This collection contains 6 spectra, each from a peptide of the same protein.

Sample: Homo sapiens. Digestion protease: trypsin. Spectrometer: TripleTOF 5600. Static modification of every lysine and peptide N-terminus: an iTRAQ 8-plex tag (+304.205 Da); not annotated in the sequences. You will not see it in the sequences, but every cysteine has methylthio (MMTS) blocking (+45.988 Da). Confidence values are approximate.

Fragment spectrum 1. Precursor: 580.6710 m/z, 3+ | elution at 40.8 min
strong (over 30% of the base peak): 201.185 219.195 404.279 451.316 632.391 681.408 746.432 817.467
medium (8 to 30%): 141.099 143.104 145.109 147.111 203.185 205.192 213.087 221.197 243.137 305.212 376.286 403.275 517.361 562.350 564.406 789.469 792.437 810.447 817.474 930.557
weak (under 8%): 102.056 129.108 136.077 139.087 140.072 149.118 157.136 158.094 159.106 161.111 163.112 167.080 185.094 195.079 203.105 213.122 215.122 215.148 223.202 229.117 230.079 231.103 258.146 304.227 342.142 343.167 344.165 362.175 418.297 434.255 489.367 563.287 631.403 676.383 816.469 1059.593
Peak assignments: y1 = 451.316 | y3 = 681.408 | y4 = 810.447 | b1 = 404.279 | b2 = 517.361 | b3 = 632.391 | b4 = 746.432 | b5 = 817.474 | b6 = 930.557 | b7 = 1059.593 | y2-H2O = 562.350 | y4-H2O = 792.437 | a1 = 376.286 | a2 = 489.367 | a5 = 789.469 | int. LD = 229.117 | cleaved tag = 305.212
Candidate: VLDNAIETEK
Chance of being right: 0.99

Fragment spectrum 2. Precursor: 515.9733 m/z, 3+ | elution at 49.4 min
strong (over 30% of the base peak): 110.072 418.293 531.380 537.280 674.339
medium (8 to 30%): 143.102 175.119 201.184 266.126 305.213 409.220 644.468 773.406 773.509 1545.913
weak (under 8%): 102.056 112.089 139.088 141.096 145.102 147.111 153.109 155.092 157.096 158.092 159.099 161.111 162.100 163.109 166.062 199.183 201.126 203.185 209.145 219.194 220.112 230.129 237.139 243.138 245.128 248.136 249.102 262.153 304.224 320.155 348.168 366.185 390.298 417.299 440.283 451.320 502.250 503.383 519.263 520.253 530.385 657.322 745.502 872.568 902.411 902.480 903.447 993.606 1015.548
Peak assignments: y1 = 175.119 | y2 = 262.153 | y3 = 409.220 | y4 = 537.280 | y5 = 674.339 | y6 = 773.406 | y8 = 1015.548 | b1 = 418.293 | b2 = 531.380 | b3 = 644.468 | b4 = 773.509 | b5 = 872.568 | y1-NH3 = 158.092 | y2-NH3 = 245.128 | y4-H2O = 519.263 | y4-NH3 = 520.253 | y5-NH3 = 657.322 | a1 = 390.298 | a2 = 503.383 | prec = 1545.913 | int. HQ = 266.126 | immonium E = 102.056 | immonium H = 110.072 | cleaved tag = 305.213
Candidate: LILEVHQFSR
Chance of being right: 0.99

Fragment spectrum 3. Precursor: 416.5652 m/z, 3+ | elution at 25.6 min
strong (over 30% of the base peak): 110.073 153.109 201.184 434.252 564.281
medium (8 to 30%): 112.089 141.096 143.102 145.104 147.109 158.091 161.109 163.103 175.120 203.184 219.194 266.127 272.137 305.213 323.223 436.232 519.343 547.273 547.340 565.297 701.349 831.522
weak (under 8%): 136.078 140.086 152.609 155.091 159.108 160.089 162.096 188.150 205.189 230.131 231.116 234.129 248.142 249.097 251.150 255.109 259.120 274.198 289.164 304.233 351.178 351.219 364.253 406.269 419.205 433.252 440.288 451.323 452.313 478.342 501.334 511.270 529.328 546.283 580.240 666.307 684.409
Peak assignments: y1 = 175.120 | y2 = 289.164 | y3 = 436.232 | y5 = 701.349 | y5++ = 351.178 | b1 = 434.252 | b2 = 547.340 | y1-NH3 = 158.091 | y2-NH3 = 272.137 | y3-NH3 = 419.205 | y4-H2O = 546.283 | b2-H2O = 529.328 | a2 = 519.343 | int. IH = 251.150 | int. HQ = 266.127 | immonium H = 110.073 | cleaved tag = 305.213
Candidate: EIHQFNR
Chance of being right: 0.99

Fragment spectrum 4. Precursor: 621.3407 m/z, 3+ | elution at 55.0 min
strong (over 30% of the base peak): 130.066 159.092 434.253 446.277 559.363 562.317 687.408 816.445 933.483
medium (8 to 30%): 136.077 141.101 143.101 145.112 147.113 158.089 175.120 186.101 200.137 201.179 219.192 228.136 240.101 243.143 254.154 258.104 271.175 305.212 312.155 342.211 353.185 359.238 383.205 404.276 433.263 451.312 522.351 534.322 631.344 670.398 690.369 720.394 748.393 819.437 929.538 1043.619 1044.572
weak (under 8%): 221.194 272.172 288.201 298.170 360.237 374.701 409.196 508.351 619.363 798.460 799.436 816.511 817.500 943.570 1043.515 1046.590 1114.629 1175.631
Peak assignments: y1 = 175.120 | y2 = 288.201 | y3 = 359.238 | y4 = 446.277 | y5 = 559.363 | y6 = 687.408 | y7 = 816.445 | y8 = 929.538 | y10 = 1114.629 | b1 = 434.253 | b2 = 562.317 | b3 = 748.393 | b4 = 819.437 | b5 = 933.483 | y2-NH3 = 271.175 | y3-NH3 = 342.211 | y6-NH3 = 670.398 | y7-H2O = 798.460 | y7-NH3 = 799.436 | a2 = 534.322 | a3 = 720.394 | int. NL = 228.136 | immonium W = 159.092 | cleaved tag = 305.212
Candidate: EQWANLEQLSAIR
Chance of being right: 0.99

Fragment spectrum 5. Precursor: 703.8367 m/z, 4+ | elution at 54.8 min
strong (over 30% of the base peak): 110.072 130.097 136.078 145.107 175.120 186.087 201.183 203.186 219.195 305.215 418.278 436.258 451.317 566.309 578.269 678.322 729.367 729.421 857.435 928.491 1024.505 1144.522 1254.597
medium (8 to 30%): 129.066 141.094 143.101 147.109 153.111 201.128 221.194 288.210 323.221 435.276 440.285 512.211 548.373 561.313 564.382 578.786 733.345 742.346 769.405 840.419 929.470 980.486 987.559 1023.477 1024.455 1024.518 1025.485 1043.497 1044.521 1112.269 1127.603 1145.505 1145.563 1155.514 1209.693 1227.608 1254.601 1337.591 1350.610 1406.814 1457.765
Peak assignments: y1 = 175.120 | y3 = 435.276 | y4 = 566.309 | y5 = 729.367 | y6 = 857.435 | y8 = 1043.497 | b1 = 436.258 | b6 = 1024.505 | b7 = 1155.514 | b7++ = 578.269 | b8 = 1254.597 | b9++ = 678.322 | b10++ = 742.346 | y6-NH3 = 840.419 | y8-H2O = 1025.485 | b10-H2O++ = 733.345 | immonium Y = 136.078 | cleaved tag = 305.215
Candidate: MRDMGEMVTQGQTDAQYMFLR
Chance of being right: 0.99

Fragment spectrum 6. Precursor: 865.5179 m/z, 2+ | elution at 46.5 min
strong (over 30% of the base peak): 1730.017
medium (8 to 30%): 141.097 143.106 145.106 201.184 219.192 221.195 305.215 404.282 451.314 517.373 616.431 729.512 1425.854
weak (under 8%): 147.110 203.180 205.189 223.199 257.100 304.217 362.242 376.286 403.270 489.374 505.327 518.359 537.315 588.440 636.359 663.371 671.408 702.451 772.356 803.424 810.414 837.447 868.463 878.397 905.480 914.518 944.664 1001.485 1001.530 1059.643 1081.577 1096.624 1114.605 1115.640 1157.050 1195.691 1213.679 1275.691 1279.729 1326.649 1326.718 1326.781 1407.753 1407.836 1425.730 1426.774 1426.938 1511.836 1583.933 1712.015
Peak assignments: y1 = 451.314 | y3 = 671.408 | y6 = 1001.530 | y7 = 1114.605 | y8 = 1213.679 | y9 = 1326.781 | b1 = 404.282 | b2 = 517.373 | b3 = 616.431 | b4 = 729.512 | b7 = 1059.643 | b9 = 1279.729 | y8-H2O = 1195.691 | a1 = 376.286 | a2 = 489.374 | a3 = 588.440 | cleaved tag = 305.215
Candidate: VLVLSQDYGK
Chance of being right: 0.99

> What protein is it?
Spectrin beta chain, non-erythrocytic 1 (SPTBN1, Q01082).